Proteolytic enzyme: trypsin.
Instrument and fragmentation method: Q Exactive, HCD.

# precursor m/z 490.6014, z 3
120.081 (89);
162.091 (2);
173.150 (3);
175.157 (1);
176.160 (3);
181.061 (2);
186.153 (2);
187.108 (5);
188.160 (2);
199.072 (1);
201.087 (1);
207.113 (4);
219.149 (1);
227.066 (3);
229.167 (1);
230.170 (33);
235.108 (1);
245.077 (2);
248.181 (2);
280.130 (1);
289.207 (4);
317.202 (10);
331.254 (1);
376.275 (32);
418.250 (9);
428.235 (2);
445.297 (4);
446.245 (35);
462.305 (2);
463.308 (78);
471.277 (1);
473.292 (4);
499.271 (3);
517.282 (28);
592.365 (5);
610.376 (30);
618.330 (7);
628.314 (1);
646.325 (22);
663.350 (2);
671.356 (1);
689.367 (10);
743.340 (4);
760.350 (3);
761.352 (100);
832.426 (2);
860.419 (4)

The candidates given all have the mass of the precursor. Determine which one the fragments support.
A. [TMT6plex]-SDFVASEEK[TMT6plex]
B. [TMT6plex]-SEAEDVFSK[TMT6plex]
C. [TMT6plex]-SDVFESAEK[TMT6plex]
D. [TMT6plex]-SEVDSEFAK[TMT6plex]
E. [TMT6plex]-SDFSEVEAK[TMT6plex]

(B)
Matched b and y ions by option: 3 for A, 9 for B, 2 for C, 3 for D and 3 for E.

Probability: 99%
Fragment ions: y1 = 376.275, y2 = 463.308, y3 = 610.376, b1 = 317.202, b2 = 446.245, b3 = 517.282, b4 = 646.325, b5 = 761.352, b6 = 860.419, y2-H2O = 445.297, y3-H2O = 592.365, b2-H2O = 428.235, b3-H2O = 499.271, b4-H2O = 628.314, b5-H2O = 743.340, a1 = 289.207, a2 = 418.250, a4 = 618.330, a6 = 832.426, internal EA = 201.087, internal FS-CO = 207.113, internal ED-H2O = 227.066, internal FS = 235.108, internal ED = 245.077, Imm-F = 120.081, cleaved tag = 230.170